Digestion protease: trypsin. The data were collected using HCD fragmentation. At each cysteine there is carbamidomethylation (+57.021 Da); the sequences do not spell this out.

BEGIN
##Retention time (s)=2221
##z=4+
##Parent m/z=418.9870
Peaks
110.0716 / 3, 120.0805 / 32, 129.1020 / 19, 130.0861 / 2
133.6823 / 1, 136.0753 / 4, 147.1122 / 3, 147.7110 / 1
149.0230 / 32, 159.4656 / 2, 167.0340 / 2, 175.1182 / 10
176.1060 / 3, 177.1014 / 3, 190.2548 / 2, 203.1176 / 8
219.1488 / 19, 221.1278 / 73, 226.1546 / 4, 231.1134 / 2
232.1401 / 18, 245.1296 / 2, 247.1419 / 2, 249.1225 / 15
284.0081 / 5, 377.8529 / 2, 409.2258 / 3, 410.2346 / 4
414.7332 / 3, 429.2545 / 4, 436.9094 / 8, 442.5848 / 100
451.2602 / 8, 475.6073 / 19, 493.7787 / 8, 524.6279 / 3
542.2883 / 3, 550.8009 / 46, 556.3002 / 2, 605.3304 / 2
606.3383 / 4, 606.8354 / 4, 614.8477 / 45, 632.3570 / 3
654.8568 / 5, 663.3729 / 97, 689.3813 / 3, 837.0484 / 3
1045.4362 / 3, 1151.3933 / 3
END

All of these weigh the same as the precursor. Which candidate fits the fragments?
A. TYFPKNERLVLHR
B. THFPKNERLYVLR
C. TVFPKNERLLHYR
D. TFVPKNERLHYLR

Which one? D, TFVPKNERLHYLR.

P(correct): 0.99
Annotation:
ion	m/z
y1	175.1182
y3	451.2602
y6^2+	429.2545
y7^2+	493.7787
y8^2+	550.8009
y9^2+	614.8477
y9^3+	410.2346
y10^2+	663.3729
y10^3+	442.5848
y11^3+	475.6073
y12^3+	524.6279
b2	249.1225
y8-NH3^2+	542.2883
y9-NH3^2+	606.3383
y10-NH3^2+	654.8568
b2-H2O	231.1134
a2	221.1278
precursor-NH3^4+	414.7332
FV-CO internal	219.1488
PK internal	226.1546
FV internal	247.1419
H immonium	110.0716
F immonium	120.0805
Y immonium	136.0753
y9-NH3^2+ 13C	606.8354